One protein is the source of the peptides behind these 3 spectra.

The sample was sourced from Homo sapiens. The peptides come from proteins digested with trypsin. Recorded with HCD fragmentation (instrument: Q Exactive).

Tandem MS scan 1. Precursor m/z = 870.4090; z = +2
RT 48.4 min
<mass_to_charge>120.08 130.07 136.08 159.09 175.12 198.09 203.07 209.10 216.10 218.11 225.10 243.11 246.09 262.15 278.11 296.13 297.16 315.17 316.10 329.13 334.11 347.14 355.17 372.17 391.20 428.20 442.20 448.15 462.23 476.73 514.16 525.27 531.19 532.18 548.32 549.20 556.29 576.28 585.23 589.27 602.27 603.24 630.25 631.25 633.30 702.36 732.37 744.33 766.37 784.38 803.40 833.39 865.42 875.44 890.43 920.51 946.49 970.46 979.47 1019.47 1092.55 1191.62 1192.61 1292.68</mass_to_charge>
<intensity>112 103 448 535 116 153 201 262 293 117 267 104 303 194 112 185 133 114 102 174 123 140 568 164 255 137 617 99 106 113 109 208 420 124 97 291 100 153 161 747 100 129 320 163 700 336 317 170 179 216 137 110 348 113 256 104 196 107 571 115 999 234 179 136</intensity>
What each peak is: y2 = 218.11; y3 = 355.17; y4 = 442.20; y5 = 589.27; y6 = 702.36; y7 = 865.42; y8 = 979.47; y9 = 1092.55; y10 = 1191.62; b2 = 203.07; b3 = 334.11; b4 = 448.15; b5 = 549.20; b3-H2O = 316.10; b5-H2O = 531.19; b6-H2O = 630.25; b6-NH3 = 631.25; NT-H2O internal = 198.09; HA internal = 209.10; NT internal = 216.10; SH internal = 225.10; MN internal = 246.09; NY internal = 278.11; SHA internal = 296.13; NTV-H2O internal = 297.16; NTV internal = 315.17; MNT-H2O internal = 329.13; MNT internal = 347.14; FSH internal = 372.17; LNY internal = 391.20; Imm-F = 120.08; Imm-Y = 136.08
Interpretation: SDMNTVLNYIFSHAQ
Assignment confidence: very high, 99%
Could also be: none

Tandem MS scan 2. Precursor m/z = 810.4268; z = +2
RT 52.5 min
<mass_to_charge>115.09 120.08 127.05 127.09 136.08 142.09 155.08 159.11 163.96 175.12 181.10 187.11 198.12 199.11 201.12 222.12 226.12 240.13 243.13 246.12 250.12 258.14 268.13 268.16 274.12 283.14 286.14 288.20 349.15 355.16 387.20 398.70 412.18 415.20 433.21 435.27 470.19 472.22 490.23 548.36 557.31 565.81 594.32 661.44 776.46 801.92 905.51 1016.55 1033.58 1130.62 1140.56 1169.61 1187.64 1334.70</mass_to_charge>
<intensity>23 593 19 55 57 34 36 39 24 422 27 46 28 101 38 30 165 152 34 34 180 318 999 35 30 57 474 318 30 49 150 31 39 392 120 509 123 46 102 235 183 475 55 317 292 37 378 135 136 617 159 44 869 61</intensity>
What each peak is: y1 = 175.12; y2 = 288.20; y3 = 435.27; y4 = 548.36; y5 = 661.44; y6 = 776.46; y7 = 905.51; y8 = 1033.58; y9 = 1130.62; y9++ = 565.81; y10 = 1187.64; y10++ = 594.32; y11 = 1334.70; b1 = 142.09; b2 = 199.11; b3 = 286.14; b4 = 433.21; b5 = 490.23; y8-NH3 = 1016.55; y9-NH3++ = 557.31; b2-H2O = 181.10; b3-H2O = 268.13; b4-H2O = 415.20; b5-H2O = 472.22; a3 = 258.14; GP-CO internal = 127.09; GP internal = 155.08; PQ-CO internal = 198.12; PQ internal = 226.12; GPQ internal = 283.14; GSFG internal = 349.15; PQE internal = 355.16; GPQE internal = 412.18; PQED internal = 470.19; Imm-F = 120.08
Interpretation: [+27.9949]-IGSFGPQEDLLFLR
Assignment confidence: high, 90%
Could also be: none

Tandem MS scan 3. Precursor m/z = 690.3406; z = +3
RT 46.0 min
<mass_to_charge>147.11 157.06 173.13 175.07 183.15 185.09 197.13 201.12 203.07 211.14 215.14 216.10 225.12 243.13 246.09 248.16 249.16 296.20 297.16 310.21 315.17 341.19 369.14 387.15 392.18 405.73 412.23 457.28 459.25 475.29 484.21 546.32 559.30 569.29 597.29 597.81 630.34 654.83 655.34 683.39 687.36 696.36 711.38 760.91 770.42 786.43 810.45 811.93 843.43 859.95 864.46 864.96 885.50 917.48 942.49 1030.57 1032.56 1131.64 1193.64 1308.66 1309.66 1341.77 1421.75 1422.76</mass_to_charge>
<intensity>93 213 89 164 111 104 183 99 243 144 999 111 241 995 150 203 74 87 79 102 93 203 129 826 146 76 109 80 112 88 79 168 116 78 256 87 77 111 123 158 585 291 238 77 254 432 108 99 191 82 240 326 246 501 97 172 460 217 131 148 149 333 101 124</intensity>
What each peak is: y1 = 147.11; y2 = 248.16; y4 = 475.29; y5 = 546.32; y6 = 683.39; y7 = 770.42; y8 = 917.48; y8++ = 459.25; y9 = 1030.57; y10 = 1193.64; y11 = 1308.66; y11++ = 654.83; y12 = 1421.75; y12++ = 711.38; y13++ = 760.91; b2 = 203.07; y4-H2O = 457.28; y15-NH3++ = 859.95; a2 = 175.07; NTV-H2O internal = 297.16; NTV internal = 315.17; LN[+0.9840]Y internal = 392.18; y11++ isotope = 655.34; y11 isotope = 1309.66; y12 isotope = 1422.76
Interpretation: SDMNTVLN[+0.9840]YIFSHAQVTK
Assignment confidence: very high, 98%
Could also be: none

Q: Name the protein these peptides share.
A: Acetyl-CoA carboxylase 1 (ACACA, Q13085).